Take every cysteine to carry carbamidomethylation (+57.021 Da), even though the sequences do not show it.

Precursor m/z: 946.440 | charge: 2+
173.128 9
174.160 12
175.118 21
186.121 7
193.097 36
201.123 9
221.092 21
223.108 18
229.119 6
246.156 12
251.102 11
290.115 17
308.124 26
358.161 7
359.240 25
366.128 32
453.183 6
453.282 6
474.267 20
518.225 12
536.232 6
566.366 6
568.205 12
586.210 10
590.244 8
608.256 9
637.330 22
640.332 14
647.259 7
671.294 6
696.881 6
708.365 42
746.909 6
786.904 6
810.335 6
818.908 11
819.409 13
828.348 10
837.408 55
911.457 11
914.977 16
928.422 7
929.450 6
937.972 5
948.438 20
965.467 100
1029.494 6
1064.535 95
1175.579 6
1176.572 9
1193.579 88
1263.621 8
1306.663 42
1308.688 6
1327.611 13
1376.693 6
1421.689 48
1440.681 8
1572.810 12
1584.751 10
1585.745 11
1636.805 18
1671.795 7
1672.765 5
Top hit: GYSYDLEVQEAYDLAR, 99%
Modified residues: none
Chemical formula: C84H122N20O30
Monoisotopic mass: 1890.8636 Da
Share of listed intensity explained: 74%
Cleavages seen: 14 of 15
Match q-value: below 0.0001
From protein: Proteasome subunit beta (Psmb5, G3HRD9)
Taxon: Cricetulus griseus
Observed mass: 1890.865 Da
Order not shown by the fragments: G1-Y2
Peak annotations:
175.118 → y1
193.097 → a2
201.123 → int(DL-CO)
221.092 → b2
223.108 → int(YS-CO)
229.119 → int(DL)
246.156 → y2
251.102 → int(YS)
290.115 → b3-H2O
308.124 → b3
358.161 → int(DLE)
359.240 → y3
366.128 → int(SYD)
474.267 → y4
568.205 → b5-H2O
586.210 → b5
637.330 → y5
708.365 → y6
810.335 → b7-H2O
828.348 → b7
837.408 → y7
948.438 → y8-NH3
965.467 → y8
1064.535 → y9
1193.579 → y10
1306.663 → y11
1421.689 → y12
1584.751 → y13
1585.745 → y13 iso1
1671.795 → y14

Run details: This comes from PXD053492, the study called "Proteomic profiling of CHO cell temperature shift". Sample species: Cricetulus griseus. The sample: strain: CHO-K1 (monoclonal antibody producing); material: cells; medium: SFM-II; treatment: 37 °C (no shift). Digest: trypsin. The peptide ions were fragmented by HCD; the mass spectrometer was Orbitrap Eclipse.